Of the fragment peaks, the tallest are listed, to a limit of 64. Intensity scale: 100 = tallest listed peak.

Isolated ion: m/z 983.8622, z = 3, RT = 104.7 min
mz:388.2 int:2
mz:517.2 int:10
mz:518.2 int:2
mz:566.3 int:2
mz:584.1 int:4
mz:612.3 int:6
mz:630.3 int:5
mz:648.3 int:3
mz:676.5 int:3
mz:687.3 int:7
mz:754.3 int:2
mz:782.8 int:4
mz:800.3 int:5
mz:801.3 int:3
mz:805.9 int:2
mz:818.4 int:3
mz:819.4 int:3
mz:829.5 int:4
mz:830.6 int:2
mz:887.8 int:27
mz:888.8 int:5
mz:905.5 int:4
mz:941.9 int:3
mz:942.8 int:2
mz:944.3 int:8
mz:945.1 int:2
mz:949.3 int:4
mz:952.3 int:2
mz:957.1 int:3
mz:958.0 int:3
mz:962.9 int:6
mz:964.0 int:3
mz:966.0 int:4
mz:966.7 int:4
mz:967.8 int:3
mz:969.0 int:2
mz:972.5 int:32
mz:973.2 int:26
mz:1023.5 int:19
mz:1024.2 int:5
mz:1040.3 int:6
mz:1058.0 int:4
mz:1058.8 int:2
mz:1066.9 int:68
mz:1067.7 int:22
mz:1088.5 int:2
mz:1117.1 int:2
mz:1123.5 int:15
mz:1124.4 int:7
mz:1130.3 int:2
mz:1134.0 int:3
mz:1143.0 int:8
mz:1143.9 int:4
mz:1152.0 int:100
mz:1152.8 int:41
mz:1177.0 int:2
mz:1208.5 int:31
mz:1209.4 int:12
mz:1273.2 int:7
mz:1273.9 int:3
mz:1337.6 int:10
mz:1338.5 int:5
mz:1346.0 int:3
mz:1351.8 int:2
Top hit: EM[Oxidation]EEIGLSTGLPLVLHGGTGIPTKDIQK, firm, 99%
Mods: oxidation on M2
Monoisotopic mass: 2948.5529 Da
Mass error: +4.0 ppm
Bonds covered: 11 of 27
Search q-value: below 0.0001
Protein: Fructose-bisphosphate aldolase (fba, P67477)
Measured neutral mass: 2948.565 Da
Fragment annotation: 1152.0 (y23 2+), 1066.9 (y21 2+), 972.5 (y19 2+), 1208.5 (y24 2+), 887.8 (y17 2+), 1023.5 (y20 2+), 1123.5 (y22 2+), 517.2 (b4-H2O), 1337.6 (y26 2+), 944.3 (y18 2+), 687.3 (b6-H2O), 829.5 (y7), 905.5 (b8), 818.4 (b7), 648.3 (b5), 830.6 (y7 iso1), 1351.8 (y13), 518.2 (b4-H2O iso1)

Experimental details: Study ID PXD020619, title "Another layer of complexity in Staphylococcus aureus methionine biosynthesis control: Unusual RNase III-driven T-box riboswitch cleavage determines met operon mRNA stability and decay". Origin (species): Staphylococcus aureus subsp. aureus str. Newman. Sample conditions: strain: Newman; material: cells; medium: chemically defined medium without methionine; treatment: methionine addition after methionine deprivation; dose: 10 mM methionine; time: 60 min after methionine addition; method: Orbitrap Elite, label-free. Digestion enzyme: trypsin. MS/MS fragmentation: CID. Fragment masses are of low resolution, good to about 0.5 m/z.